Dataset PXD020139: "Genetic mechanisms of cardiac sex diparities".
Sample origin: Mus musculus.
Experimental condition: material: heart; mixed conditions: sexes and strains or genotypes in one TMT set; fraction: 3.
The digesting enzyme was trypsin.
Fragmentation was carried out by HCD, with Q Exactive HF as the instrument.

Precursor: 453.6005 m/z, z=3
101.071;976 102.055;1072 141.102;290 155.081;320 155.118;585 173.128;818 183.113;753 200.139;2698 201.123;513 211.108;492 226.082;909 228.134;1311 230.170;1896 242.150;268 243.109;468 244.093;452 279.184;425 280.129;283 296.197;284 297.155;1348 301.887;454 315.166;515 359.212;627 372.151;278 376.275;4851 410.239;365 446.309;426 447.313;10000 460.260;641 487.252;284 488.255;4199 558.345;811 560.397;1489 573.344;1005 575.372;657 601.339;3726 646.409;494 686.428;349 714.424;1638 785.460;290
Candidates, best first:
1. NLSLQNEIAK(tmt) - 99%
Modifications: a TMT 6/10/11-plex tag on K10; Elemental formula: C56[13C]4H104N15[15N]O19; Explained intensity: 64%; Source protein: Plakophilin-2 (Pkp2, Q9CQ73); Order not fixed by the main ion series: N1-L2, L4-E7
Explained peaks:
m/z 101.071: immonium Q
m/z 102.055: immonium E
m/z 173.128: int LS-CO
m/z 183.113: int LS-H2O
m/z 200.139: a2
m/z 201.123: int LS
m/z 211.108: b2-NH3
m/z 226.082: int NE-H2O
m/z 228.134: b2
m/z 230.170: whole tag
m/z 242.150: int LQ
m/z 243.109: int QN
m/z 244.093: int NE
m/z 297.155: b3-H2O
m/z 315.166: b3
m/z 372.151: int QNE
m/z 376.275: y1
m/z 410.239: b4-H2O
m/z 447.313: y2
m/z 560.397: y3